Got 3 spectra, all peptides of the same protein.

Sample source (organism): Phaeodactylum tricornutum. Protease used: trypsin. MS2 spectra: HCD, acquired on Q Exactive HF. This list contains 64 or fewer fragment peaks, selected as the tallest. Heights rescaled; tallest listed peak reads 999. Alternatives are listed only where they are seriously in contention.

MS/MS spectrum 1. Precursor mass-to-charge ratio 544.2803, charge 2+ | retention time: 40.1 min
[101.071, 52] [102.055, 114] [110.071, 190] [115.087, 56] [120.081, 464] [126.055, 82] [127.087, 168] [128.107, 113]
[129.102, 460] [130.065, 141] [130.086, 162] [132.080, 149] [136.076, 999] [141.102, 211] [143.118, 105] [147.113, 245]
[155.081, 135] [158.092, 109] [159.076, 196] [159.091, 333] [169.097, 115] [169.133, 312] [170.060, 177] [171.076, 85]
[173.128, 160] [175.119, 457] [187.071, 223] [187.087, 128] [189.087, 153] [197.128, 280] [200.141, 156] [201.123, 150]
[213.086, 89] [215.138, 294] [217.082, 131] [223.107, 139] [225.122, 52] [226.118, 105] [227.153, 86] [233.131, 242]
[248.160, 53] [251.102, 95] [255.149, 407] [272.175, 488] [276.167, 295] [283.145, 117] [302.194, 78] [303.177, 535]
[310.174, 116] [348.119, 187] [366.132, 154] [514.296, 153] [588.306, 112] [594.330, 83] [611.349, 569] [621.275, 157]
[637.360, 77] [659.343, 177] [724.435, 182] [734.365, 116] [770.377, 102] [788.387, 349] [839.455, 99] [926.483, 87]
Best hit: WIEAGLDQR (99%)
Peak assignments:
101.07 imm(Q)
102.06 imm(E)
158.09 y1-NH3
159.09 imm(W)
175.12 y1
272.18 a2
303.18 y2
588.31 y5
659.34 y6
770.38 y7-H2O
788.39 y7

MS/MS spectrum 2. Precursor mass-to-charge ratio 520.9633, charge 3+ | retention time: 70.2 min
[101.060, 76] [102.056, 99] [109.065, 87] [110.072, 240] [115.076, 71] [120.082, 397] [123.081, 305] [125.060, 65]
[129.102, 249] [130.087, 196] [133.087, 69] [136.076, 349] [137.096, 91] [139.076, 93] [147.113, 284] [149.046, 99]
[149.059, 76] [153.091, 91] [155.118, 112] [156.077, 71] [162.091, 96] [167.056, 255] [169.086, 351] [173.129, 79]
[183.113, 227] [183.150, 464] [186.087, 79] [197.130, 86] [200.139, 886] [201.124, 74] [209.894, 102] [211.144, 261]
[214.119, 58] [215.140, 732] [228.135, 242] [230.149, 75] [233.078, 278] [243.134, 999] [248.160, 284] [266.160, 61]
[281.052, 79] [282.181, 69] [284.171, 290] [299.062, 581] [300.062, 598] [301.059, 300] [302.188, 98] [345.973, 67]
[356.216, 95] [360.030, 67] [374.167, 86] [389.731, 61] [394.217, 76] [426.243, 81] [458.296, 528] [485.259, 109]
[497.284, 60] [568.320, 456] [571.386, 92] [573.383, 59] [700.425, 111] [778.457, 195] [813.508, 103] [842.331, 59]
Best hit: IELEIANPIAAAAHK (99%)
Peak assignments:
102.06 imm(E)
110.07 imm(H)
129.10 y1-H2O
130.09 y1-NH3
147.11 y1
214.12 internal AAA
215.14 a2
243.13 b2
266.16 y2-H2O
282.18 internal PIA
284.17 y2
356.22 b3
389.73 y8²⁺
426.24 y4
485.26 b4
497.28 y5
568.32 y6
778.46 y8

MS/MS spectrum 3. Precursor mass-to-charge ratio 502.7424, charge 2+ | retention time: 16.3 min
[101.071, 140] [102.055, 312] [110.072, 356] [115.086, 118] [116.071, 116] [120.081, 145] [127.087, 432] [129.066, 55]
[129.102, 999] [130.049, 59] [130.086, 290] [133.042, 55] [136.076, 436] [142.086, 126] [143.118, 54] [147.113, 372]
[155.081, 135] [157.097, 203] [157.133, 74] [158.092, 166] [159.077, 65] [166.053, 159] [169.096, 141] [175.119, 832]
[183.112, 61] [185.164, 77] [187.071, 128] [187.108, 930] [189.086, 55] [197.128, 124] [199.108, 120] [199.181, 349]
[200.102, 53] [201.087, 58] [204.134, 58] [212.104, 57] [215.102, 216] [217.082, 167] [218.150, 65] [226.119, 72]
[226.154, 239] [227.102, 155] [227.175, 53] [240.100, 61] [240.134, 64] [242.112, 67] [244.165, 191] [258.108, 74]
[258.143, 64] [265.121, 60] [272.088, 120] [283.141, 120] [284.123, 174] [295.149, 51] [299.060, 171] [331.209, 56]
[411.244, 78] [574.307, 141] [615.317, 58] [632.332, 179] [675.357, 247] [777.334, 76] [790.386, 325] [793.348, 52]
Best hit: DVDTYVHR (98%)
Peak assignments:
110.07 imm(H)
136.08 imm(Y)
158.09 y1-NH3
175.12 y1
187.11 a2
215.10 b2
295.15 y2-NH3
411.24 y3
574.31 y4
675.36 y5
790.39 y6

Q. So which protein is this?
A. RNA helicase (PHATRDRAFT_27821, B7G0R3).

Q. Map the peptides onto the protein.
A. WIEAGLDQR (139-147), IELEIANPIAAAAHK (407-421), DVDTYVHR (515-522).

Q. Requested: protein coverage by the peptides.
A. Covered residues: 32/822 (4%).